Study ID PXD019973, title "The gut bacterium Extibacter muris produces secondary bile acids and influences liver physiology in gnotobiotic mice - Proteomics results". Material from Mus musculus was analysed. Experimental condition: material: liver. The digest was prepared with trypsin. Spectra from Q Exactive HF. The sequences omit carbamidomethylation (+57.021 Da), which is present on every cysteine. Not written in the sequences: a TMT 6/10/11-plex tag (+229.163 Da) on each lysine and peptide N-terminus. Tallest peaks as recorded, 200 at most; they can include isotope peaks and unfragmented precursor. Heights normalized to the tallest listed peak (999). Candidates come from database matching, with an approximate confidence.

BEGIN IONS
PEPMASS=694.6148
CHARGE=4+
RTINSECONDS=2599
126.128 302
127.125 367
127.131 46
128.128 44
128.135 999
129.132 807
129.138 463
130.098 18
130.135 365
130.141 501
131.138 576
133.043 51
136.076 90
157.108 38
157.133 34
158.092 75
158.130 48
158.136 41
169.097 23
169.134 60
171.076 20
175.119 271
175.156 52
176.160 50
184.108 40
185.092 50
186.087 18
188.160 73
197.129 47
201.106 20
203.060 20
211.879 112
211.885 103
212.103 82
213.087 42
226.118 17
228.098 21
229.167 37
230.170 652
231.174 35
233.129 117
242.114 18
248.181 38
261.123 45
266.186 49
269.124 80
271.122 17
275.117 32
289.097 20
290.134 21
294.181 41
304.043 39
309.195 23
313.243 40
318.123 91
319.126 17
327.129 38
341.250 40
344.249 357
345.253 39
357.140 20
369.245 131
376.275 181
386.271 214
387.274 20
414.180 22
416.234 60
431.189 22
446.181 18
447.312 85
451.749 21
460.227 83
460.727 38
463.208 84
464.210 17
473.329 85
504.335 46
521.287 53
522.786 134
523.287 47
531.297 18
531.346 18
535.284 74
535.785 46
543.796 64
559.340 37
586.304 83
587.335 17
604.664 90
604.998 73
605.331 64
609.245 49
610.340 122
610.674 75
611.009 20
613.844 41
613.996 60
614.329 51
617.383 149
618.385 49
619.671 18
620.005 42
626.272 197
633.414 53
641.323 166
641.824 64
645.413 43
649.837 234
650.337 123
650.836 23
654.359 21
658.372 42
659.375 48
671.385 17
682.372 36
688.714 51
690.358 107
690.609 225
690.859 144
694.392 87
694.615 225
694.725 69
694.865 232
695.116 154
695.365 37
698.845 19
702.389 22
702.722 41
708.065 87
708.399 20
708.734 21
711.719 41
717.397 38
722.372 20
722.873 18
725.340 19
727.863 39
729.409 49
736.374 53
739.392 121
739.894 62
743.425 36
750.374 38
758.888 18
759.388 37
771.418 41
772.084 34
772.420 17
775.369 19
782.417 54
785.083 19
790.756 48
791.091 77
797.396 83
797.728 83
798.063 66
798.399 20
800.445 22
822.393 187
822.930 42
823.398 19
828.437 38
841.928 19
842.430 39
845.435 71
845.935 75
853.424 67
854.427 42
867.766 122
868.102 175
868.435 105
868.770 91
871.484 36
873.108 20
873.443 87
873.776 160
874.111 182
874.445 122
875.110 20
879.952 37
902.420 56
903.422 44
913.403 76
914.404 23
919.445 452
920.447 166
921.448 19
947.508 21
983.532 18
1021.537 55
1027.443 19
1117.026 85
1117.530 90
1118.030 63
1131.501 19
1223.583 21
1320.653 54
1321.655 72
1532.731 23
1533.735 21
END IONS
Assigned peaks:
175.119,y(1)
463.208,y(4)
626.272,y(5)
725.340,y(6)
822.393,y(7)
919.445,y(8)
460.227,y(8)++
682.372,y(10)++
739.392,y(11)++
845.435,y(13)++
797.396,y(19)+++
386.271,b(1)
671.385,b(4)
543.796,b(7)++
649.837,b(9)++
750.374,b(11)++
619.671,b(12)+++
717.397,b(15)+++
790.756,b(17)+++
157.108,y(1)-H2O
158.092,y(1)-NH3
318.123,y(2)-NH3
446.181,y(4)-NH3
609.245,y(5)-NH3
902.420,y(8)-NH3
654.359,b(4)-NH3
782.417,b(5)-NH3
535.284,b(7)-NH3++
641.323,b(9)-NH3++
690.358,prec-NH3++++
694.615,prec++++
289.097,internal GAC
294.181,internal PPV
327.129,internal PDN
414.180,internal PMGQ
559.340,internal NSK
771.418,internal PDNSK
133.043,imm C(cam)
136.076,imm Y
230.170,whole tag
126.128,reporter ion
127.125,reporter ion
127.131,reporter ion
128.128,reporter ion
128.135,reporter ion
129.132,reporter ion
129.138,reporter ion
130.135,reporter ion
130.141,reporter ion
131.138,reporter ion
231.174,whole tag M+1
319.126,y(2)-NH3 M+1
387.274,b(1) M+1
460.727,y(8)++ M+1
464.210,y(4) M+1
535.785,b(7)-NH3++ M+1
641.824,b(9)-NH3++ M+1
650.337,b(9)++ M+1
650.836,b(9)++ M+2
690.609,prec-NH3++++ M+1
690.859,prec-NH3++++ M+2
694.865,prec++++ M+1
695.116,prec++++ M+2
695.365,prec++++ M+3
739.894,y(11)++ M+1
772.420,internal PDNSK M+1
791.091,b(17)+++ M+1
797.728,y(19)+++ M+1
798.063,y(19)+++ M+2
798.399,y(19)+++ M+3
823.398,y(7) M+1
845.935,y(13)++ M+1
903.422,y(8)-NH3 M+1
920.447,y(8) M+1
921.448,y(8) M+2
Best match: RPMGQMRPDNSKPPVYGACR
Est. probability: 0.99
Monoisotopic mass: 2774.4297 Da; Error: +0.2 ppm; Bond coverage: 13 of 19; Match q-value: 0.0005; From protein: Fumarylacetoacetase (Fah, P35505); Residues: 175-194; Organism: Mus musculus